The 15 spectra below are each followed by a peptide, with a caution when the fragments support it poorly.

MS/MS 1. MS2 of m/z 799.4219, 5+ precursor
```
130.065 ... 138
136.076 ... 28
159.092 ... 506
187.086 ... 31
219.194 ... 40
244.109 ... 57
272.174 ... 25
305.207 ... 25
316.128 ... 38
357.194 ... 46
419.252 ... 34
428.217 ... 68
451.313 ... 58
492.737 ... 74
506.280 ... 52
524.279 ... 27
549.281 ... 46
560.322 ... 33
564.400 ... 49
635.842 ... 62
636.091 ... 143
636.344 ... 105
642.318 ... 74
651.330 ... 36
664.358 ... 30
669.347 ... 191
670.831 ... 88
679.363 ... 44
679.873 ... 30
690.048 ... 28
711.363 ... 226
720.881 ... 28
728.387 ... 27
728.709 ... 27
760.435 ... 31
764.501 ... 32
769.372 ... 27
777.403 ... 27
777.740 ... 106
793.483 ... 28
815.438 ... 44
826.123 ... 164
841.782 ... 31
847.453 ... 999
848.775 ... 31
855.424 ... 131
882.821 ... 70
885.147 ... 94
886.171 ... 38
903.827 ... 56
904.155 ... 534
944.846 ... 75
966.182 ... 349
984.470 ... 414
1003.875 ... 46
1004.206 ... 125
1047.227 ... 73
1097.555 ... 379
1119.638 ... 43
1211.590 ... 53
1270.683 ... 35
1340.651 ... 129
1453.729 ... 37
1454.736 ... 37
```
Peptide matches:
1) [iTRAQ8plex]-NSYWELWGLPLFDVK[iTRAQ8plex]DPASVM[Oxidation]FELREAR (prob. 90%)
What each peak is: [(847.453, "y(19)+++"), (904.155, "y(21)+++"), (159.092, "imm W"), (984.470, "b(5)+"), (1097.555, "b(6)+"), (966.182, "y(22)+++"), (711.363, "y(12)++"), (669.347, "b(3)+"), (855.424, "b(4)+"), (1340.651, "b(8)+"), (1004.206, "y(23)+++ isotope"), (885.147, "y(20)+++"), (244.109, "WG internal"), (506.280, "b(2)+"), (357.194, "y(3)-H2O+"), (1003.875, "y(23)+++"), (679.363, "y(12)-CH4SO++"), (316.128, "WE internal"), (1454.736, "b(9)+ isotope"), (1453.729, "b(9)+"), (651.330, "b(3)-H2O+"), (1270.683, "y(19)++"), (419.252, "b(1)+"), (136.076, "imm Y"), (690.048, "y(15)+++"), (728.387, "y(16)+++"), (777.403, "y(17)+++")]

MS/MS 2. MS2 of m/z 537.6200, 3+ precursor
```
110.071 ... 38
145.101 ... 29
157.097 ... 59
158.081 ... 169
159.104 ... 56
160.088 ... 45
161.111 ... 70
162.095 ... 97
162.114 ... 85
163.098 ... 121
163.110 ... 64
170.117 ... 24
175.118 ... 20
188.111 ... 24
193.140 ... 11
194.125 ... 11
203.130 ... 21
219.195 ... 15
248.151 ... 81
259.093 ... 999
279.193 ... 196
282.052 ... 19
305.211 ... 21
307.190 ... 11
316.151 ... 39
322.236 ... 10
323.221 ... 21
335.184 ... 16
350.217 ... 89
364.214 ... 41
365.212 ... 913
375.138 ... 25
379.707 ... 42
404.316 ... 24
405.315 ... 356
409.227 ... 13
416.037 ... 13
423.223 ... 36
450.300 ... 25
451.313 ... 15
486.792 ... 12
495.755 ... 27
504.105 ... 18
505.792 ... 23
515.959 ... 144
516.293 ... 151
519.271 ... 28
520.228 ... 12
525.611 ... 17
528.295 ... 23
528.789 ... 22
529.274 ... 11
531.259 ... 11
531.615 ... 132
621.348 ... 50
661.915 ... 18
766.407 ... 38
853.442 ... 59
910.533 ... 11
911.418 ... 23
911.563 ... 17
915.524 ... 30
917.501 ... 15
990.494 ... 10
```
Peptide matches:
1) [iTRAQ8plex]-TSQHSSEYIVR (prob. 90%)
What each peak is: [(531.615, "precursor-H2O+++"), (853.442, "y(7)+"), (621.348, "b(3)+"), (379.707, "b(4)++"), (110.071, "imm H"), (766.407, "y(6)+"), (423.223, "b(5)++"), (495.755, "y(8)++"), (305.211, "whole tag"), (175.118, "y(1)+"), (531.259, "b(7)++"), (990.494, "y(8)+")]

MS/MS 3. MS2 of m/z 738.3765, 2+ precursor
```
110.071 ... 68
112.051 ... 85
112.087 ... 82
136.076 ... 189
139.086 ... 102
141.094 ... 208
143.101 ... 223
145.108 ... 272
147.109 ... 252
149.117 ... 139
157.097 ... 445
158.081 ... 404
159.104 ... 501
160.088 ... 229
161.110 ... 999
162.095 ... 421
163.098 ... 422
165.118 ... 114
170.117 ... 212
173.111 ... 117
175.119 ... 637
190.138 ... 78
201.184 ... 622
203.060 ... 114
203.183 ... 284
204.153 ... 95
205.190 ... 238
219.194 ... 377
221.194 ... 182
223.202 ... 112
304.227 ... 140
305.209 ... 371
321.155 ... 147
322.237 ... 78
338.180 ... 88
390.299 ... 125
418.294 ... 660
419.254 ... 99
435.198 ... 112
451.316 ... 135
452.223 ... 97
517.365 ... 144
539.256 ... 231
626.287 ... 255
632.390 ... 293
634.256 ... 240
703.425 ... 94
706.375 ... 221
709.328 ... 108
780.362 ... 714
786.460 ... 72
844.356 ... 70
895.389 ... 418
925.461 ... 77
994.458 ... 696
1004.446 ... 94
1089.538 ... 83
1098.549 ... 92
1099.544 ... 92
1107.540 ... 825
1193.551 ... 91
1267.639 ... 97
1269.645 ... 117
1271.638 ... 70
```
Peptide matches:
1) [iTRAQ8plex]-IVDAM[Oxidation]SSNYR (prob. 99%)
What each peak is: [(780.362, "y(7)-CH4SO+"), (994.458, "y(9)-CH4SO+"), (418.294, "b(1)+"), (175.119, "y(1)+"), (895.389, "y(8)-CH4SO+"), (305.209, "whole tag"), (632.390, "b(3)+"), (626.287, "y(5)+"), (539.256, "y(4)+"), (706.375, "precursor-CH4SO++"), (136.076, "imm Y"), (321.155, "y(2)-NH3+"), (517.365, "b(2)+"), (390.299, "a(1)+"), (435.198, "y(3)-NH3+"), (709.328, "y(6)-CH4SO+"), (452.223, "y(3)+"), (703.425, "b(4)+"), (338.180, "y(2)+"), (112.087, "imm R-NH3"), (786.460, "b(5)-CH4SO+"), (844.356, "y(7)+")]

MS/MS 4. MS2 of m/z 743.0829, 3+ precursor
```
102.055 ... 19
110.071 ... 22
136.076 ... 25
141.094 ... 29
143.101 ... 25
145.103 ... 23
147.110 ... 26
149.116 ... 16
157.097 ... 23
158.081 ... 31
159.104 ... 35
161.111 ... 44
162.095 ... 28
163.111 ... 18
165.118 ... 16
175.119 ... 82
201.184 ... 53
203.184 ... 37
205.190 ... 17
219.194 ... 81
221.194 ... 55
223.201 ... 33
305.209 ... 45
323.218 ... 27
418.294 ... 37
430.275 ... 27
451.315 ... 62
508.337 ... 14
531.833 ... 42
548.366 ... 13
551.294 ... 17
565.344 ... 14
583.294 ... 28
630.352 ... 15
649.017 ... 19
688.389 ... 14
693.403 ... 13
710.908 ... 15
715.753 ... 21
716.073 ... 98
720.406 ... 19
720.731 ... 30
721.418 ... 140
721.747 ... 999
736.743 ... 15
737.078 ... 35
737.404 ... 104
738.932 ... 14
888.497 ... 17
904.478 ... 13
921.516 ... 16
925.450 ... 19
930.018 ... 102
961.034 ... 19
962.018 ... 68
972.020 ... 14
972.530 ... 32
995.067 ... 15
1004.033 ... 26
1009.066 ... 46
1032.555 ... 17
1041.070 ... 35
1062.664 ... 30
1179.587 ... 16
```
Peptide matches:
1) [iTRAQ8plex]-M[Oxidation]AERLEDK[iTRAQ8plex]AEAALR (prob. 90%)
What each peak is: [(721.747, "precursor-CH4SO+++"), (737.404, "precursor-NH3+++"), (175.119, "y(1)+"), (962.018, "b(12)-NH3++"), (531.833, "y(7)++"), (737.078, "precursor-H2O+++"), (1062.664, "y(7)+"), (583.294, "b(7)++"), (430.275, "y(4)+"), (102.055, "imm E"), (888.497, "y(13)++"), (1032.555, "b(6)-H2O+"), (921.516, "b(5)+"), (630.352, "y(6)+"), (904.478, "b(5)-NH3+")]

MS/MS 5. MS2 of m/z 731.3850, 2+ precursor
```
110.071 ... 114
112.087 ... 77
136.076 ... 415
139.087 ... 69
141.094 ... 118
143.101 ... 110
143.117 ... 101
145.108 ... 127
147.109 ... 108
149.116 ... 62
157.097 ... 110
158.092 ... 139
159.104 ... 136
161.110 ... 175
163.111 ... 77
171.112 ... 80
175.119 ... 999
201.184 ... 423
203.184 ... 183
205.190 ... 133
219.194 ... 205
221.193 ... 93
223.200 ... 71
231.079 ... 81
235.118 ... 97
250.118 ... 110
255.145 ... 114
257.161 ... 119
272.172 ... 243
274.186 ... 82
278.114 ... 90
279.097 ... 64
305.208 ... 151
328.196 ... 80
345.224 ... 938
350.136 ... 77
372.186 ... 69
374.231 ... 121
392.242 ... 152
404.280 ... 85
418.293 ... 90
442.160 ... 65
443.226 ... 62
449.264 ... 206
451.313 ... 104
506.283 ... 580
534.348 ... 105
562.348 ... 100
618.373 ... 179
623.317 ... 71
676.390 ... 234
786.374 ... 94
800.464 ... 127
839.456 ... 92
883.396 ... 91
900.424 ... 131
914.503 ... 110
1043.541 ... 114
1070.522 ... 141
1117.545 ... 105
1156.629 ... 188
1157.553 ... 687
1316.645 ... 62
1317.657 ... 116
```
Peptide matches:
1) [iTRAQ8plex]-SGINYYDAVR (prob. 99%)
What each peak is: [(175.119, "y(1)+"), (345.224, "y(3)+"), (136.076, "imm Y"), (676.390, "b(4)+"), (449.264, "b(2)+"), (392.242, "b(1)+"), (1070.522, "y(9)+"), (158.092, "y(1)-NH3+"), (900.424, "y(7)+"), (257.161, "y(2)-NH3+"), (250.118, "NY-CO internal"), (1117.545, "b(7)+"), (534.348, "a(3)+"), (143.117, "GI-CO internal"), (562.348, "b(3)+"), (786.374, "y(6)+"), (839.456, "b(5)+"), (883.396, "y(7)-NH3+"), (278.114, "NY internal"), (274.186, "y(2)+"), (171.112, "GI internal"), (328.196, "y(3)-NH3+"), (350.136, "YDA internal"), (112.087, "imm R-NH3"), (623.317, "y(5)+"), (442.160, "YYD internal"), (279.097, "YD internal"), (443.226, "y(4)-NH3+")]

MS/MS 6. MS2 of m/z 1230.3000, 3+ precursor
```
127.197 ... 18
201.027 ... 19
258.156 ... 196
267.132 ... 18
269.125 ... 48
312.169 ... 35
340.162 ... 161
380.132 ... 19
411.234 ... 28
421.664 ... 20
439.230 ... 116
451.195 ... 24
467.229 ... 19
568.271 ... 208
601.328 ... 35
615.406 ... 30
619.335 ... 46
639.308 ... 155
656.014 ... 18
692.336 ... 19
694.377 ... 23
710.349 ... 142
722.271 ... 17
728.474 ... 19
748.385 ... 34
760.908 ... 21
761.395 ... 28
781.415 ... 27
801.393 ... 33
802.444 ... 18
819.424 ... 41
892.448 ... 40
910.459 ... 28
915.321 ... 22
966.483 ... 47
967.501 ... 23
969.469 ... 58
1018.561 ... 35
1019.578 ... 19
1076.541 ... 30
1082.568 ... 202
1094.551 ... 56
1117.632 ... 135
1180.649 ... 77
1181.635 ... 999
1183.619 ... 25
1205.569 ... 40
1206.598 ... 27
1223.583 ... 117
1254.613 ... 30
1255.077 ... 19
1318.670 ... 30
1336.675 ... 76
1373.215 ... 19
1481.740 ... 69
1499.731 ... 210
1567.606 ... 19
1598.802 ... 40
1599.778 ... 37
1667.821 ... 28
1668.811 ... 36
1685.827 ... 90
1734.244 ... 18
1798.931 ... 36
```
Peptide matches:
1) [iTRAQ8plex]-M[Oxidation]LESSTLVPGGGAVEAALSVYLEQFAETLETR (prob. 99%)
What each peak is: [(1181.635, "b(8)+"), (1499.731, "y(12)+"), (1082.568, "b(7)+"), (258.156, "y(2)-H2O+"), (340.162, "PGGGA internal"), (1117.632, "b(8)-CH4SO+"), (1223.583, "y(10)+"), (439.230, "PGGGAV internal"), (1685.827, "y(14)+"), (1336.675, "y(11)+"), (1481.740, "y(12)-H2O+"), (969.469, "b(6)+"), (1094.551, "y(9)+"), (269.125, "PGGG internal"), (966.483, "y(8)+"), (619.335, "y(5)+"), (819.424, "y(7)+"), (1598.802, "y(13)+"), (1205.569, "y(10)-H2O+"), (1798.931, "y(15)+"), (1668.811, "y(14)-NH3+"), (601.328, "y(5)-H2O+"), (748.385, "y(6)+"), (1076.541, "y(9)-H2O+"), (1318.670, "y(11)-H2O+"), (1254.613, "y(24)++"), (1667.821, "y(14)-H2O+"), (781.415, "b(4)+"), (694.377, "b(3)+")]

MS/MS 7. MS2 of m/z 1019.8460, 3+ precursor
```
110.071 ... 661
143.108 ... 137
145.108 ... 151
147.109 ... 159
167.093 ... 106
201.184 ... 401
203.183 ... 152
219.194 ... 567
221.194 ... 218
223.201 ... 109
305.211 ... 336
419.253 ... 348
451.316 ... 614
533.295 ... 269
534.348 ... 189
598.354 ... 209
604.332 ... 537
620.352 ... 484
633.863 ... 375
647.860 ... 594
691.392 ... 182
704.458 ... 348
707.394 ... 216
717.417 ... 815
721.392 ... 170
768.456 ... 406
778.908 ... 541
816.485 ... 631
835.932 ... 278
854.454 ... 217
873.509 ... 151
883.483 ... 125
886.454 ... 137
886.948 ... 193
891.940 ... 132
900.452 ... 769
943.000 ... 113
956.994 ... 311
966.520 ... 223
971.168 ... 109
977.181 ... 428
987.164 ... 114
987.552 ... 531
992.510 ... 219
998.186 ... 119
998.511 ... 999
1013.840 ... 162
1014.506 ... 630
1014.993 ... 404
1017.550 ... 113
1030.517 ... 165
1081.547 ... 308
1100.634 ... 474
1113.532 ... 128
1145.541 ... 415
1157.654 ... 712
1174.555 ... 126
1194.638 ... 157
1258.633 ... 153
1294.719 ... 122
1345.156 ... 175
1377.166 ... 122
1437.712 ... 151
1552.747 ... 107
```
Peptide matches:
1) [iTRAQ8plex]-NNAIVGNIGHFDNEIDM[Oxidation]DGLM[Oxidation]K[iTRAQ8plex] (prob. 99%)
What each peak is: [(998.511, "precursor-CH4SO+++"), (717.417, "b(4)+"), (900.452, "b(14)++"), (1157.654, "b(9)+"), (110.071, "imm H"), (816.485, "b(5)+"), (1014.506, "b(16)++"), (451.316, "y(1)+"), (647.860, "b(10)++"), (778.908, "b(12)++"), (604.332, "b(3)+"), (987.552, "b(7)+"), (1100.634, "b(8)+"), (1145.541, "y(7)+"), (768.456, "y(4)+"), (419.253, "b(1)+"), (704.458, "y(4)-CH4SO+"), (305.211, "whole tag"), (956.994, "b(15)++"), (1081.547, "y(7)-CH4SO+"), (835.932, "b(13)++"), (533.295, "b(2)+"), (966.520, "y(6)-CH4SO+"), (598.354, "y(2)+"), (721.392, "b(11)++"), (1030.517, "y(6)+"), (1013.840, "precursor-H2O+++"), (1194.638, "y(8)-CH4SO+"), (1258.633, "y(8)+"), (1437.712, "y(10)-CH4SO+"), (873.509, "b(6)+"), (891.940, "b(14)-NH3++"), (883.483, "y(5)+"), (1294.719, "b(10)+"), (1552.747, "y(11)-CH4SO+")]

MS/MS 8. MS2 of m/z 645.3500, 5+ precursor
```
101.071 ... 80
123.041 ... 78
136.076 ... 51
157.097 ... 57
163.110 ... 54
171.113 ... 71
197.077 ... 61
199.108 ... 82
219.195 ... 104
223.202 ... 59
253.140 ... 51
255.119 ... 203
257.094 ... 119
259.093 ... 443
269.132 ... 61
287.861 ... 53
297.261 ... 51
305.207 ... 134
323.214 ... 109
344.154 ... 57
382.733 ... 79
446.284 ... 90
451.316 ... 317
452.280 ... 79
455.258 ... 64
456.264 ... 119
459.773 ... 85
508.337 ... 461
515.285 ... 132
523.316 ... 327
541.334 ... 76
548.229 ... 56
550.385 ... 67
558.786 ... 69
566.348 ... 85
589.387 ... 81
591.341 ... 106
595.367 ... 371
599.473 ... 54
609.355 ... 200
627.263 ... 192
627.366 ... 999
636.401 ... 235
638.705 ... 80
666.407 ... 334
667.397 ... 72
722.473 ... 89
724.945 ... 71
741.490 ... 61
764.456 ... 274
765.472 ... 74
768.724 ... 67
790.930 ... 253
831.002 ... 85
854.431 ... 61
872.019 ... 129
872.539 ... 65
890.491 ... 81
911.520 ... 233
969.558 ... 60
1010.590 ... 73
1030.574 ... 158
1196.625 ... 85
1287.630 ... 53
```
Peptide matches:
1) [iTRAQ8plex]-FALQFVADFTPTPTLLDDLM[Oxidation]ASGK[iTRAQ8plex] (prob. 90%)
What each peak is: [(508.337, "y(2)+"), (595.367, "y(3)+"), (666.407, "y(4)+"), (523.316, "b(2)+"), (451.316, "y(1)+"), (764.456, "b(4)+"), (790.930, "y(12)++"), (636.401, "b(3)+"), (911.520, "b(5)+"), (101.071, "imm Q"), (452.280, "b(1)+"), (1010.590, "b(6)+"), (455.258, "y(6)-NH3++")]

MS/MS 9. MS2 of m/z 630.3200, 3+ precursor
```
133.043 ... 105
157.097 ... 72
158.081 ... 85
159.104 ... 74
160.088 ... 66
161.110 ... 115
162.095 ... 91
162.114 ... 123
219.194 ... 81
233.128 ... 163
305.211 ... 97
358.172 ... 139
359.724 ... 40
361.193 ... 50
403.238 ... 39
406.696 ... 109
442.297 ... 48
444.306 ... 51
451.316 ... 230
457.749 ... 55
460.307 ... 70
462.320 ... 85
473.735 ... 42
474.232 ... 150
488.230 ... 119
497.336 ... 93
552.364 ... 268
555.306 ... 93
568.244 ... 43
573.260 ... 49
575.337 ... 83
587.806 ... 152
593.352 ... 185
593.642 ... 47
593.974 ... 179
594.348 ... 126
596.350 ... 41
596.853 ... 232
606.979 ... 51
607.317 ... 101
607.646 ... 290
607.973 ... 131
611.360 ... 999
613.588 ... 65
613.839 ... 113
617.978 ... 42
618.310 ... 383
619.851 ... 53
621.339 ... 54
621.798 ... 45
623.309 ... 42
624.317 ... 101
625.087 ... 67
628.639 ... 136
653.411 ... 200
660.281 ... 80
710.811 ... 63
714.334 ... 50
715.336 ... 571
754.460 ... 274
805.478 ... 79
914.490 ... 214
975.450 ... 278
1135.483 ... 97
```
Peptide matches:
1) [iTRAQ8plex]-SYC[Carbamidomethyl]PYC[Carbamidomethyl]TTTK[iTRAQ8plex] (prob. 99%)
What each peak is: [(715.336, "b(3)+"), (975.450, "b(5)+"), (754.460, "y(4)+"), (552.364, "y(2)+"), (451.316, "y(1)+"), (914.490, "y(5)+"), (653.411, "y(3)+"), (587.806, "y(7)++"), (133.043, "imm C(cam)"), (624.317, "precursor-H2O+++"), (1135.483, "b(6)+"), (305.211, "whole tag"), (555.306, "b(2)+"), (457.749, "y(5)++")]

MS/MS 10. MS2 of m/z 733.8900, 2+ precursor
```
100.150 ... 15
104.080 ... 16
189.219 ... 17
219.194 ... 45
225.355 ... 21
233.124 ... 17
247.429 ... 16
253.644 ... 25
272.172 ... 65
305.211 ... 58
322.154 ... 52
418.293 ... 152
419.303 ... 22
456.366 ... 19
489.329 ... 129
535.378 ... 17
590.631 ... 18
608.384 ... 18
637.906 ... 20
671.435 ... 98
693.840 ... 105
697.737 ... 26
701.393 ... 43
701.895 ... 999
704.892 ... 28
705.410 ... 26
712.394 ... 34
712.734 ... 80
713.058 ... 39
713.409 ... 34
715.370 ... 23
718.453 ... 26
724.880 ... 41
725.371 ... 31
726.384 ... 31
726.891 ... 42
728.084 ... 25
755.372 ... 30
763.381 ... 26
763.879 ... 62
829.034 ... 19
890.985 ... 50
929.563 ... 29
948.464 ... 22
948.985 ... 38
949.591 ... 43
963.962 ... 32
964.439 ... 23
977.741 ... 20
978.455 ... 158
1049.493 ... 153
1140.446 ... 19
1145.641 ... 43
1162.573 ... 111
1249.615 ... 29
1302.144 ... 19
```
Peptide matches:
1) [iTRAQ8plex]-LAPTLESEM[Oxidation]R (prob. 90%)
What each peak is: [(701.895, "precursor-CH4SO++"), (978.455, "y(8)+"), (1049.493, "y(9)+"), (418.293, "b(1)+"), (489.329, "b(2)+"), (305.211, "whole tag"), (322.154, "y(2)+"), (1145.641, "b(8)+"), (724.880, "precursor-H2O++"), (725.371, "precursor-NH3++"), (929.563, "b(6)+")]

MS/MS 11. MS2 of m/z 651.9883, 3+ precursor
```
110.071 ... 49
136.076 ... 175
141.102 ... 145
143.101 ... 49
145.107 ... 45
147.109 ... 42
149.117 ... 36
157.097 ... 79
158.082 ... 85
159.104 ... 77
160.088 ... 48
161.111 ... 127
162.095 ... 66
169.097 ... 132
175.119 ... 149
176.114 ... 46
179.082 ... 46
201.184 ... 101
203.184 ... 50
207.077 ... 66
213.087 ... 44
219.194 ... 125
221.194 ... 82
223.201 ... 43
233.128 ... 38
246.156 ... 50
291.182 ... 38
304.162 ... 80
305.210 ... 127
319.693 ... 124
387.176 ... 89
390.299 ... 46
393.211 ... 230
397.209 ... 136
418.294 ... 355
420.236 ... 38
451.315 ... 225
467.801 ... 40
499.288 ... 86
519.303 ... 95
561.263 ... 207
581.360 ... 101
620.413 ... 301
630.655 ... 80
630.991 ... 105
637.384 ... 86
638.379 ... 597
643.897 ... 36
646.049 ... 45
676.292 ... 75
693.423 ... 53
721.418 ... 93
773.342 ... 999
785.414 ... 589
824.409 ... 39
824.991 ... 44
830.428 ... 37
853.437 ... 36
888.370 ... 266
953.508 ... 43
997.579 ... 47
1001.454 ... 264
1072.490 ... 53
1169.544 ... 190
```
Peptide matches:
1) [iTRAQ8plex]-LYGM[Oxidation]PALDPDQEER (prob. 99%)
What each peak is: [(773.342, "y(6)+"), (638.379, "b(3)+"), (785.414, "b(4)+"), (418.294, "b(1)+"), (888.370, "y(7)+"), (1001.454, "y(8)+"), (561.263, "y(4)+"), (1169.544, "y(10)+"), (136.076, "imm Y"), (175.119, "y(1)+"), (141.102, "PA-CO internal"), (397.209, "PALD internal"), (169.097, "PA internal"), (305.210, "whole tag"), (630.991, "precursor-CH4SO+++ isotope"), (581.360, "b(2)+"), (721.418, "b(4)-CH4SO+"), (387.176, "y(6)++"), (630.655, "precursor-CH4SO+++"), (304.162, "y(2)+"), (676.292, "y(5)+"), (1072.490, "y(9)+"), (390.299, "a(1)+"), (213.087, "DP internal"), (953.508, "b(6)+")]

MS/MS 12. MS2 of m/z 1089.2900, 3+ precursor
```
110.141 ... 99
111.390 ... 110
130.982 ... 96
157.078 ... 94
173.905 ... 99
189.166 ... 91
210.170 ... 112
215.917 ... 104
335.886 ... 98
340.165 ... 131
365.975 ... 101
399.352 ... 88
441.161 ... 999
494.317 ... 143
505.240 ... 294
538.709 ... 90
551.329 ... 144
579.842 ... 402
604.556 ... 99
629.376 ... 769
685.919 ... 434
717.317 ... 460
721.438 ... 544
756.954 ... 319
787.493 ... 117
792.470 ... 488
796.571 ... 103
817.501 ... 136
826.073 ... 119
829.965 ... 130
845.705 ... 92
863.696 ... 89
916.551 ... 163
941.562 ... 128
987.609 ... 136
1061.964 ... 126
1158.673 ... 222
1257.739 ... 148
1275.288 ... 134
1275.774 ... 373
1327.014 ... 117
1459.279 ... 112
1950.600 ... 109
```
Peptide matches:
1) [iTRAQ8plex]-TQGLLVAGGGVLAAAVAAGIILTNLPDPNQF (prob. 60%)
2) anything else (prob. 40%)
What each peak is: [(717.317, "y(6)+"), (505.240, "y(4)+"), (1158.673, "b(10)+"), (1257.739, "b(11)+"), (987.609, "b(7)+"), (817.501, "b(5)+")]

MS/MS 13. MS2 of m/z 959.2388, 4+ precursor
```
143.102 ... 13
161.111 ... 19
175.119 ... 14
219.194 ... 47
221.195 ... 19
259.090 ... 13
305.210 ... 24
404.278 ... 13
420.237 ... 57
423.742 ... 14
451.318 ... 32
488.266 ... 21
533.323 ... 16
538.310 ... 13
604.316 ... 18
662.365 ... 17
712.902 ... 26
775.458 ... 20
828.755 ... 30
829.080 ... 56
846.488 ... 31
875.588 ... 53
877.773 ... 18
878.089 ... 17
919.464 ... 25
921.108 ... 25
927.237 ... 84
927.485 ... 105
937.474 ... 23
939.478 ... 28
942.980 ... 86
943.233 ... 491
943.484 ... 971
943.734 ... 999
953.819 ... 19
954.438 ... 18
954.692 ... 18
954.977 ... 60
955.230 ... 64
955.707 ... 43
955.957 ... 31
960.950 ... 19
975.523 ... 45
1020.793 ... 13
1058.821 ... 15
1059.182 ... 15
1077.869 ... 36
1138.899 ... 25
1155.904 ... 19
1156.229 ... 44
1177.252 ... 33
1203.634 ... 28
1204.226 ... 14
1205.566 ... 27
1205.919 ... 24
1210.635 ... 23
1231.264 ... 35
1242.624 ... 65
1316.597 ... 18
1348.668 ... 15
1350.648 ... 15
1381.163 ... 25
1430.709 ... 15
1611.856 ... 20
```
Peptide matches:
1) [iTRAQ8plex]-DIELAEVEM[Oxidation]PGLM[Oxidation]AC[Carbamidomethyl]REEYGPAK[iTRAQ8plex]PFGGAR (prob. 90%)
What each peak is: [(943.734, "precursor-CH4SO++++ 2nd isotope"), (943.484, "precursor-CH4SO++++ isotope"), (943.233, "precursor-CH4SO++++"), (1242.624, "y(20)++"), (955.230, "precursor-NH3++++ isotope"), (954.977, "precursor-NH3++++"), (420.237, "b(1)+"), (975.523, "b(6)+"), (846.488, "b(5)+"), (828.755, "y(20)+++"), (1203.634, "b(8)+"), (1205.566, "b(18)++"), (712.902, "y(11)++"), (1138.899, "y(28)+++"), (305.210, "whole tag"), (775.458, "b(4)+"), (604.316, "y(6)+"), (877.773, "y(21)+++"), (662.365, "b(3)+"), (533.323, "b(2)+"), (175.119, "y(1)+")]

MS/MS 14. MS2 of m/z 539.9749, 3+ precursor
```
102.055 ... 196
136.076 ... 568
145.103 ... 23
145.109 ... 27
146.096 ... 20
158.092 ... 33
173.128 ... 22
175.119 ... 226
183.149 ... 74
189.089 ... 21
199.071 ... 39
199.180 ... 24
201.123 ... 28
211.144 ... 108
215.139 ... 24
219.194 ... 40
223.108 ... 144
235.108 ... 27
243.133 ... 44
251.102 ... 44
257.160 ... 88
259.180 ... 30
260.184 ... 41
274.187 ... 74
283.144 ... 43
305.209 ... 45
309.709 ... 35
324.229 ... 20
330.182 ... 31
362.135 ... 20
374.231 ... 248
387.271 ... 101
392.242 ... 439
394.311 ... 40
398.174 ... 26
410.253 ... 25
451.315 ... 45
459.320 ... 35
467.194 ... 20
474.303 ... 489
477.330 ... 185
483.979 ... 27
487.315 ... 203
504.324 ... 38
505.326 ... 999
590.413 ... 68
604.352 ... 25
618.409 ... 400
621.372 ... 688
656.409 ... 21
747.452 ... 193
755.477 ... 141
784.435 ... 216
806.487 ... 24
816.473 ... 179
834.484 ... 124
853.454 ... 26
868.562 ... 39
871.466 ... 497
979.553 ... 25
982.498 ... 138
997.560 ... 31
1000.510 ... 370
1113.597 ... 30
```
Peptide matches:
1) [iTRAQ8plex]-SLIESYFSIVR (prob. 99%)
What each peak is: [(505.326, "b(2)+"), (621.372, "y(5)+"), (136.076, "imm Y"), (871.466, "y(7)+"), (474.303, "y(4)+"), (392.242, "b(1)+"), (618.409, "b(3)+"), (1000.510, "y(8)+"), (175.119, "y(1)+"), (784.435, "y(6)+"), (487.315, "b(2)-H2O+"), (102.055, "imm E"), (747.452, "b(4)+"), (477.330, "a(2)+"), (816.473, "b(5)-H2O+"), (223.108, "SY-CO internal"), (982.498, "y(8)-H2O+"), (834.484, "b(5)+"), (387.271, "y(3)+"), (257.160, "y(2)-NH3+"), (274.187, "y(2)+"), (590.413, "a(3)+"), (243.133, "IE internal"), (251.102, "SY internal"), (158.092, "y(1)-NH3+"), (1113.597, "y(9)+"), (201.123, "SI internal"), (235.108, "FS internal"), (853.454, "y(7)-H2O+"), (215.139, "IE-CO internal"), (806.487, "a(5)+"), (173.128, "SI-CO internal")]

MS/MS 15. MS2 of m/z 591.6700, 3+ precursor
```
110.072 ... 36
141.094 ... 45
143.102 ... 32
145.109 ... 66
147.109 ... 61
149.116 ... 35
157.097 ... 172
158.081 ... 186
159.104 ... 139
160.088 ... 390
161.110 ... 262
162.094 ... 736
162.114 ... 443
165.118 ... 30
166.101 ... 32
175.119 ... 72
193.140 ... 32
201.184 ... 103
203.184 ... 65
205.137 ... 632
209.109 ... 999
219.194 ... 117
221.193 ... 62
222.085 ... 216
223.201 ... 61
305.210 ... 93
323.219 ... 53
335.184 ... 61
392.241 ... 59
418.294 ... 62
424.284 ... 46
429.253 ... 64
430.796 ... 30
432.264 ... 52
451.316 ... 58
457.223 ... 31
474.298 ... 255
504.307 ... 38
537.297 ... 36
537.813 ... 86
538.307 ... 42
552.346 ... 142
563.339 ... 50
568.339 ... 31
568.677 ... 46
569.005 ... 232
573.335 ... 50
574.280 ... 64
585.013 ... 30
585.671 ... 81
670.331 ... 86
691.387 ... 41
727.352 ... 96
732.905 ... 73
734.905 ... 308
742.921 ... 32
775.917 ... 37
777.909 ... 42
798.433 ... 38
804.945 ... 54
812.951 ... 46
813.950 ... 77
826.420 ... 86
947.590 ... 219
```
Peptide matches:
1) [iTRAQ8plex]-SYDGVPVSGK[iTRAQ8plex]R (prob. 90%)
What each peak is: [(474.298, "y(6)++"), (947.590, "y(6)+"), (552.346, "y(8)++"), (727.352, "b(4)+"), (305.210, "whole tag"), (826.420, "b(5)+"), (670.331, "b(3)+"), (585.671, "precursor-H2O+++"), (175.119, "y(1)+"), (392.241, "b(1)+"), (691.387, "y(10)++"), (537.297, "b(2)-H2O+")]

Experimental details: Taxonomy: Phaeodactylum tricornutum. Proteins were proteolysed with trypsin. Acquisition was done on LTQ Orbitrap Velos.